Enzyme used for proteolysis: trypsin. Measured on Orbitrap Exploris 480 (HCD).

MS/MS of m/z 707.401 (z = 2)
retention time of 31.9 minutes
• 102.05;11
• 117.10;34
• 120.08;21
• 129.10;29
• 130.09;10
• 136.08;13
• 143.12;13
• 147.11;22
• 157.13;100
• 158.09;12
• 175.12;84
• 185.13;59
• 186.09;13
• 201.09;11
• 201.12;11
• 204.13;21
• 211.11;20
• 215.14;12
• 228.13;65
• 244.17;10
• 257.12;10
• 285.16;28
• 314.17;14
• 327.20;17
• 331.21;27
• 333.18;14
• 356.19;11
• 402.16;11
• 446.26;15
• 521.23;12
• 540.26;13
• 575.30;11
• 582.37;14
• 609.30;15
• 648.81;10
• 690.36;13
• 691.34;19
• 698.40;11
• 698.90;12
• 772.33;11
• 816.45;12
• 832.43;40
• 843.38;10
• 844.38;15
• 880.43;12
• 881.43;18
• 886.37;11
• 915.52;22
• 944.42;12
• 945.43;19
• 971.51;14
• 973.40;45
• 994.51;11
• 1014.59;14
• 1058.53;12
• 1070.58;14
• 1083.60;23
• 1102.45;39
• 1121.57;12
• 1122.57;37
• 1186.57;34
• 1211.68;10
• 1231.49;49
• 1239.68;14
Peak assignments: y1 +R = 175.12, y3 +GV = 331.21, y8 = 832.43, b3 +AGV = 228.13, b4 +V = 327.20, b6 +VR = 582.37, b11 = 1083.60, b13 +GV = 1239.68, y1-NH3 = 158.09, y9-NH3 = 971.51, y10-NH3 = 1070.58, a13 = 1211.68, parent-H2O++ = 698.40, imm. E = 102.05, imm. F = 120.08, parent-H2O++ 13C = 698.90
Interpretation: AGVVVRPFAGEGVR
P(correct): 90%
Modifications: none
Chemical formula: C63H104N20O17
Cleavages seen: 5 of 13
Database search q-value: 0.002
Neutral mass: 1412.787 Da